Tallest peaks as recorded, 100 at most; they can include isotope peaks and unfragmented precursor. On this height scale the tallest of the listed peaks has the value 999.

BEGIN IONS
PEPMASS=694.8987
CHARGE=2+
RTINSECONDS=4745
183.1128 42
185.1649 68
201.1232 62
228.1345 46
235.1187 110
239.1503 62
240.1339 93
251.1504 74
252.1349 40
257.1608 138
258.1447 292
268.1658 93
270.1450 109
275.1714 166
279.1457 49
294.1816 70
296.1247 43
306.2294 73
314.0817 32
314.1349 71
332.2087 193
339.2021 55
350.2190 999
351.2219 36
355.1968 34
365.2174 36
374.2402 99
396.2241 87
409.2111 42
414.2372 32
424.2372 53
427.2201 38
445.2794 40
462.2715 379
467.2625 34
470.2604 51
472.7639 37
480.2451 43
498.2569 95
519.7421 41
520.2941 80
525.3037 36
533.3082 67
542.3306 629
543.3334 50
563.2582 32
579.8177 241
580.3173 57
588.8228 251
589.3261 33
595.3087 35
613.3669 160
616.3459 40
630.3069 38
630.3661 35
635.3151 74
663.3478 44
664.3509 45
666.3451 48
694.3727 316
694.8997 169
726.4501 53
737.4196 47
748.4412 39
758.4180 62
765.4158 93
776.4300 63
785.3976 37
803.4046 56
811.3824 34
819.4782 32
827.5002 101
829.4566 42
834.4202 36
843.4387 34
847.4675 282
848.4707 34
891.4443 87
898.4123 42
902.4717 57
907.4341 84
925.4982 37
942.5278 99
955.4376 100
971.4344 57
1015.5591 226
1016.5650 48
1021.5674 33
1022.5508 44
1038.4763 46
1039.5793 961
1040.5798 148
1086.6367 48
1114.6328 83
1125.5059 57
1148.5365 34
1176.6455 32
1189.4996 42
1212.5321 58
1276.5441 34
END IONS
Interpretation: VLHPDTIAPAVQK
Estimated probability: 99%
Could also be: none close
Molecular formula: C63H105N17O18
Calculated monoisotopic mass: 1387.7823 Da
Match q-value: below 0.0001
From protein: Aspartokinase (lysC, Q8KG73)
Residues: 267-279
Protein's organism: Chlorobaculum tepidum
Neutral mass: 1387.783 Da
Order not shown by the fragments: V1-L2, Q12-K13
Fragment assignments:
275.1714 → y2 +QK
374.2402 → y3 +V
445.2794 → y4 +A
542.3306 → y5 +P
613.3669 → y6 +A
726.4501 → y7 +I
827.5002 → y8 +T
942.5278 → y9 +D
1039.5793 → y10 +P
520.2941 → y10++
1176.6455 → y11 +H
588.8228 → y11++
350.2190 → b3 +VLH
663.3478 → b6 +PDT
776.4300 → b7 +I
847.4675 → b8 +A
424.2372 → b8++
472.7639 → b9++ +P
1015.5591 → b10 +A
1114.6328 → b11 +V
257.1608 → y2-H2O
258.1447 → y2-NH3
525.3037 → y5-NH3
925.4982 → y9-NH3
1021.5674 → y10-H2O
1022.5508 → y10-NH3
579.8177 → y11-H2O++
332.2087 → b3-H2O
758.4180 → b7-H2O
829.4566 → b8-H2O
185.1649 → a2
748.4412 → a7
819.4782 → a8
1086.6367 → a11
694.8997 → precursor++
228.1345 → internal VQ
235.1187 → internal HP
240.1339 → internal APA
251.1504 → internal LH
268.1658 → internal PAV
296.1247 → internal PDT-H2O
314.1349 → internal PDT
339.2021 → internal APAV
396.2241 → internal PAVQ
427.2201 → internal PDTI
498.2569 → internal PDTIA
595.3087 → internal PDTIAP
351.2219 → b3 isotope
543.3334 → y5 isotope
580.3173 → y11-H2O++ isotope
589.3261 → y11++ isotope
848.4707 → b8 isotope
1016.5650 → b10 isotope
1040.5798 → y10 isotope

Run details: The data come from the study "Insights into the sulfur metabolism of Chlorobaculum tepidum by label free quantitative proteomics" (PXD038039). Origin (species): Chlorobaculum tepidum TLS. Sample conditions: material: whole cell lysate; time: 40 hours post incubation. The peptides result from digestion with trypsin. Fragmented by HCD.